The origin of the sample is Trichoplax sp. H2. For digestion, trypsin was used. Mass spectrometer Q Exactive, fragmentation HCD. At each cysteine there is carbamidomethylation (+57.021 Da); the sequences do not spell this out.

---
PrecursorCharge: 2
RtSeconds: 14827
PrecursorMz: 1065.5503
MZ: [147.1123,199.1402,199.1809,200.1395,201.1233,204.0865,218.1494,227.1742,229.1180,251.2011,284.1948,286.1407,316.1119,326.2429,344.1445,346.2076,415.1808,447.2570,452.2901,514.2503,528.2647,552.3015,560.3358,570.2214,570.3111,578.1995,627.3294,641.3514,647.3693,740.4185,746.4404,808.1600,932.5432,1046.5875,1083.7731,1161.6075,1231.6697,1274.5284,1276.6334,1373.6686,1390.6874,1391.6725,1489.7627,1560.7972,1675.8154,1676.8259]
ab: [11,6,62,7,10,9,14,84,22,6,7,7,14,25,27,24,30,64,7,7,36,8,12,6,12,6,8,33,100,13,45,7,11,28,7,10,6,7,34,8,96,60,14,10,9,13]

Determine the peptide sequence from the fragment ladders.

Precursor m/z 1065.5503 at 2+ works out to 2129.086 Da neutral mass.

y ladder (C-terminus first), start = water + proton (19.018):
y1 147.1123: +128.0945 = K
y2 218.1494: +71.0371 = A
y3 346.2076: +128.0582 = Q
y4 447.2570: +101.0494 = T
y5 560.3358: +113.0788 = L/I
y6 647.3693: +87.0335 = S
y7 746.4404: +99.0711 = V
y9 932.5432: +186.1028 = a gap that may be S + V (this step gives no order)
y10 1046.5875: +114.0443 = N
y11 1161.6075: +115.0200 = D
y12 1276.6334: +115.0259 = D
y13 1390.6874: +114.0540 = N
y14 1489.7627: +99.0753 = V
y15 1560.7972: +71.0345 = A
y16 1675.8154: +115.0182 = D
Gap from the last y ion to MH+: 454.28 = a gap, not read here

Here is the b series, read from the N-terminus and starting from a proton (1.007):
b2 227.1742: +226.1669 = possibly L/I + L/I
b3 326.2429: +99.0687 = V
b5 570.3111: +244.0682 = a gap that may be D + E, or M(+15.99) + P (this step gives no order)
b6 641.3514: +71.0403 = A
b7 740.4185: +99.0671 = V

The complement of y 1675.8154 lies 129.04 from b 326.2429: E

Partial sequence: (226.1669 Da)VEDAVNDDN(186.1028 Da)VSLTQAK. Mass does not tell L from I, so L stands for either.

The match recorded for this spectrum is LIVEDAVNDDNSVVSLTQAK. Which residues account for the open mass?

226.1669 = LI (calculated 226.168)
186.1028 = SV (calculated 186.100)
Its calculated mass is 2129.085 Da, and the precursor gives 2129.086.

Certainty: almost certain, 99%
Fragment assignments: {"y1": 147.1123, "a2": 199.1809, "y2-H2O": 200.1395, "y2-NH3": 201.1233, "y2": 218.1494, "b2": 227.1742, "int VE": 229.1180, "int DAV": 286.1407, "int EDA": 316.1119, "b3": 326.2429, "int VED": 344.1445, "y3": 346.2076, "int VEDA": 415.1808, "y4": 447.2570, "b5-H2O": 552.3015, "y5": 560.3358, "b5": 570.3111, "b6": 641.3514, "y6": 647.3693, "b7": 740.4185, "y7": 746.4404, "y9": 932.5432, "y10": 1046.5875, "y11": 1161.6075, "y12": 1276.6334, "y13-NH3": 1373.6686, "y13": 1390.6874, "y14": 1489.7627, "y15": 1560.7972, "y16": 1675.8154, "y16 iso1": 1676.8259}